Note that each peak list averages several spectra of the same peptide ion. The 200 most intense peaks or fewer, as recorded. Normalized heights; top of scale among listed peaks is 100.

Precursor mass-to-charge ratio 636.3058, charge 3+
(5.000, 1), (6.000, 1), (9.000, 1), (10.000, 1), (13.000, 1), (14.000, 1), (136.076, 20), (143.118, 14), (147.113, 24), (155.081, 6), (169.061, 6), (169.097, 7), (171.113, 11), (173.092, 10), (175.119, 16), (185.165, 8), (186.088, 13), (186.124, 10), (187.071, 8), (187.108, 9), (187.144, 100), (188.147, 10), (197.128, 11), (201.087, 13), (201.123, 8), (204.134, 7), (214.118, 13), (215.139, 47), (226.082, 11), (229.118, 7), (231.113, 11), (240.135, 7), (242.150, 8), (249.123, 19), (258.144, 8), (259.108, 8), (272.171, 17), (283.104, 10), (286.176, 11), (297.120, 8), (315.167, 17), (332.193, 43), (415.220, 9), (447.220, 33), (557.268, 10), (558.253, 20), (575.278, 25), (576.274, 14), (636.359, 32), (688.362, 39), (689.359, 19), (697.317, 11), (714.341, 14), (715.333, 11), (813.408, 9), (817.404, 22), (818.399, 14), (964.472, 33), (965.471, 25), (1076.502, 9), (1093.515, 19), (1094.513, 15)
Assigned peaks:
147.113 → y1+
332.193 → y3+
447.220 → y4+
575.278 → y5+
688.362 → y6+
817.404 → y7+
964.472 → y8+
1093.515 → y9+
215.139 → b2+
286.176 → b3+
415.220 → b4+
258.144 → y2-NH3+
315.167 → y3-NH3+
557.268 → y5-H2O+
558.253 → y5-NH3+
197.128 → b2-H2O+
697.317 → b7-H2O+
187.144 → a2+
169.061 → internal-EG-H2O
173.092 → internal-AE-CO
186.088 → internal-GQ
187.071 → internal-EG
201.087 → internal-AE
201.123 → internal-VE-CO
229.118 → internal-VE
242.150 → internal-IQ
188.147 → a2+ M+1
576.274 → y5+ M+1
689.359 → y6+ M+1
818.399 → y7+ M+1
965.471 → y8+ M+1
1094.513 → y9+ M+1
Leading candidate: TLAEGQN[Deamidated]VEFEIQDGQK (prob. 0.99)
Monoisotopic mass: 1905.8956 Da; Bonds covered: 11 of 16; From protein: Cold shock-like protein CspC (cspC, P0A9Y6); Position in protein: 43-59; Order taken from the database: T1-L2, G5-V8, G15-Q16

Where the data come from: Source species: Escherichia coli. Spectra were acquired by HCD fragmentation.